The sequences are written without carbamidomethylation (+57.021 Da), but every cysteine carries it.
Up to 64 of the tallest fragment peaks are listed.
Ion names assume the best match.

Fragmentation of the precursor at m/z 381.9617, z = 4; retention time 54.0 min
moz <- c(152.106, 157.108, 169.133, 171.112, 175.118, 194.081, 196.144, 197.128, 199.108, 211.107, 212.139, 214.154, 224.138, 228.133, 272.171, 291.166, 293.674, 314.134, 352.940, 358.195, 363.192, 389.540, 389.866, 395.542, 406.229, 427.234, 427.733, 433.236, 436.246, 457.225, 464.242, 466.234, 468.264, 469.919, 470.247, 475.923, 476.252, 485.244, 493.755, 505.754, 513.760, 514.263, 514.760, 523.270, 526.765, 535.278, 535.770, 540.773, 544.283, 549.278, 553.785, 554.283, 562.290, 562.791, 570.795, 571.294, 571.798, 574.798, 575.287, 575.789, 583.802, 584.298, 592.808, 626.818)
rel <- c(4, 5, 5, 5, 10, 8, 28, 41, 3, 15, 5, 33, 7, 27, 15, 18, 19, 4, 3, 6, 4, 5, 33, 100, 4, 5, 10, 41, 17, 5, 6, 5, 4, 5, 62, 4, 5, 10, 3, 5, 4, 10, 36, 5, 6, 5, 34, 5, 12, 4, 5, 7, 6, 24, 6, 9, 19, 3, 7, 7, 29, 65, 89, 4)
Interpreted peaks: 175.118 y1; 272.171 y2; 293.674 y5^2+; 358.195 y6^2+; 436.246 y7^2+; 291.166 y7^3+; 493.755 y8^2+; 544.283 y9^2+; 363.192 y9^3+; 592.808 y10^2+; 395.542 y10^3+; 433.236 y11^3+; 475.923 y12^3+; 228.133 b2; 470.247 b8^2+; 549.278 b10^2+; 157.108 y1-H2O; 468.264 y4-NH3; 427.733 y7-NH3^2+; 485.244 y8-NH3^2+; 535.278 y9-H2O^2+; 535.770 y9-NH3^2+; 583.802 y10-H2O^2+; 584.298 y10-NH3^2+; 211.107 b2-NH3; 540.773 b10-NH3^2+; 171.112 internal PT-CO; 199.108 internal PT; 314.134 internal PTD
Call: VQLPTDRETGRPR (confidence 99%)
PTMs: none; Intensity explained: 63%; Bond coverage: 11 of 12; Precursor neutral mass: 1523.818 Da; Stretches of unproven order: T9-G10

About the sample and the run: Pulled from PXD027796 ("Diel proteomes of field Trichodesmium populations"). Field populations of the nitrogen-fixing cyanobacterium Trichodesmium were sampled over a diel cycle in the subtropical Atlantic to follow day-night oscillations of the proteome. Colonies were collected in biological triplicate at several time points, and the study asks how photosynthesis and nitrogen fixation can occur together during the day. Peptides were generated by digestion with trypsin. What were the spectra measured on? Q Exactive HF.